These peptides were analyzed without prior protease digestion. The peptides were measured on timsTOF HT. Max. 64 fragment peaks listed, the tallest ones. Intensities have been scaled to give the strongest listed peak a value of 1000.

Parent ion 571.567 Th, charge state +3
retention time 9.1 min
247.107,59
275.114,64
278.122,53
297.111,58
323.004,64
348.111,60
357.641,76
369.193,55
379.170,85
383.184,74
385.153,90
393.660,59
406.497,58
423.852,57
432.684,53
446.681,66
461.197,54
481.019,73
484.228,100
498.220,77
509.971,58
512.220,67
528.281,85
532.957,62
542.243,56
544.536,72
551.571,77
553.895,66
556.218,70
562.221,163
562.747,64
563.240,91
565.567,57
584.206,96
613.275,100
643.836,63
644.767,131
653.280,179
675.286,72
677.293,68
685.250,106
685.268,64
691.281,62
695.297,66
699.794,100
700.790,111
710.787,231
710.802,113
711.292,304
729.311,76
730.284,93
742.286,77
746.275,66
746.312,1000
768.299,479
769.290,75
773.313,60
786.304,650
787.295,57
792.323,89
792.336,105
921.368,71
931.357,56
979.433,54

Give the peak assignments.
y2 (297.111) | y4 (562.221) | y6 (746.312) | y11 2+ (653.280) | y12 2+ (710.787) | y13 2+ (792.323) | b11 2+ (644.767) | y7-NH3 2+ (446.681) | b5-H2O (584.206) | b6-H2O (685.250) | b7-H2O (786.304) | b7-H2O 2+ (393.660) | b12-H2O 2+ (699.794) | p-H2O 3+ (565.567) | internal-PSHQY (613.275) | y12 2+ 13C (711.292)

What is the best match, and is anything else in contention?
EYDGHTTYPSHQYD, very strong, 99%

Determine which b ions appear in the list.
b11.

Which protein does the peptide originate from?
Flavin reductase (NADPH) (Blvrb, Q923D2), residues 193 to 206.

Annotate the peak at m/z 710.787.
That peak, m/z 710.787, is y12 2+: the last 12 residues (DGHTTYPSHQYD), charge 2+.

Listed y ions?
y2, y4, y6, y11, y12 and y13.